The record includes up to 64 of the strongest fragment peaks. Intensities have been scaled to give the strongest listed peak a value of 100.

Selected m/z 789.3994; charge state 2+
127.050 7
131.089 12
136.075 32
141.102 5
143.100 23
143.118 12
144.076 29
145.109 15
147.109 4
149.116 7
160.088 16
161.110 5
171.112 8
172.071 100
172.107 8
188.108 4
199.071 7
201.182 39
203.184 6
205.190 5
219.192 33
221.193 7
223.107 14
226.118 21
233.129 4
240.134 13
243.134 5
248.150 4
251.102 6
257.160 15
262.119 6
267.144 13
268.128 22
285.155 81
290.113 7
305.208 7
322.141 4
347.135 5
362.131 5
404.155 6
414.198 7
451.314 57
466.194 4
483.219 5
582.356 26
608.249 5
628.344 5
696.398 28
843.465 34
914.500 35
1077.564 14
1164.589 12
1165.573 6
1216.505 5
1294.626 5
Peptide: NGLESYAFNMK(itraq8)
Probability: 99%
Modified residues: an iTRAQ 8-plex tag on K11; Mass error: -1.3 ppm; Explained intensity: 65%; Bond coverage: 9 of 10; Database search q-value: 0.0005; Measured neutral mass: 1576.784 Da; Order not fixed by the main ion series: N1-G2
What each peak is: 136.075 -> imm Y, 143.118 -> GL-CO internal, 144.076 -> a2, 171.112 -> GL internal, 172.071 -> b2, 223.107 -> SY-CO internal, 243.134 -> LE internal, 251.102 -> SY internal, 257.160 -> a3, 262.119 -> FN internal, 267.144 -> b3-H2O, 268.128 -> b3-NH3, 285.155 -> b3, 322.141 -> SYA internal, 414.198 -> b4, 451.314 -> y1, 483.219 -> b5-H2O, 582.356 -> y2, 696.398 -> y3, 843.465 -> y4, 914.500 -> y5, 1077.564 -> y6, 1164.589 -> y7

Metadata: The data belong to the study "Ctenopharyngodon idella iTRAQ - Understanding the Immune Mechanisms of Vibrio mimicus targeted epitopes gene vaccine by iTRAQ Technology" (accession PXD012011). The sample is from Ctenopharyngodon idella. The peptides result from digestion with trypsin. Analysis was carried out on Q Exactive.